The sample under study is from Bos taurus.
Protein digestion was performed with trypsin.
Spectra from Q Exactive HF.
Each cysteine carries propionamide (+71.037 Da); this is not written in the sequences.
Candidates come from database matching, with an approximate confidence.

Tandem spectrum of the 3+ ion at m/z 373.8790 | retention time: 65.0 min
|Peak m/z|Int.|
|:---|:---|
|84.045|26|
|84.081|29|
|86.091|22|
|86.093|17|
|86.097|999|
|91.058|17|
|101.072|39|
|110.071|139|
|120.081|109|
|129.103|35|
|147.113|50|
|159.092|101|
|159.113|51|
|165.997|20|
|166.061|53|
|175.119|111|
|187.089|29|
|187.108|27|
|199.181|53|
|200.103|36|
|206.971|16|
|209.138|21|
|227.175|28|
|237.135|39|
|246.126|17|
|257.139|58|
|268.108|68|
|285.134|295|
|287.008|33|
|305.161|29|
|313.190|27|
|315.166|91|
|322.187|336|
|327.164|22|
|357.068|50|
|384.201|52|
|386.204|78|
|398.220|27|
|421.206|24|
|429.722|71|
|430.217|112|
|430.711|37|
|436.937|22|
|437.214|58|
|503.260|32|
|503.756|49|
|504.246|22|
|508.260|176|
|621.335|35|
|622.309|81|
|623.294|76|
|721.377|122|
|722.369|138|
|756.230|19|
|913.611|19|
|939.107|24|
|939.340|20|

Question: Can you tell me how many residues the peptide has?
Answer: The peptide has 10 residues.

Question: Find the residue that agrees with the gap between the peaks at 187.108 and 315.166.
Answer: Gap 128.058: glutamine (Q), residue mass 128.059.

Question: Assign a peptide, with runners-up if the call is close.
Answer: SVQALIADFR
Probability correct: 0.90

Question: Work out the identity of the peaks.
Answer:
mz,ion
175.119,y1
322.187,y2
437.214,y3
621.335,y5
187.108,b2
315.166,b3
386.204,b4
305.161,y2-NH3
159.113,a2
199.181,internal-LI-CO
200.103,internal-QA
227.175,internal-LI
313.190,internal-QAL
84.045,imm(Q-NH3)
86.097,imm(L/I)
101.072,imm(Q)
120.081,imm(F)

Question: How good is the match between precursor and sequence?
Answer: The error is +6.0 ppm, given a calculated m/z of 373.8767.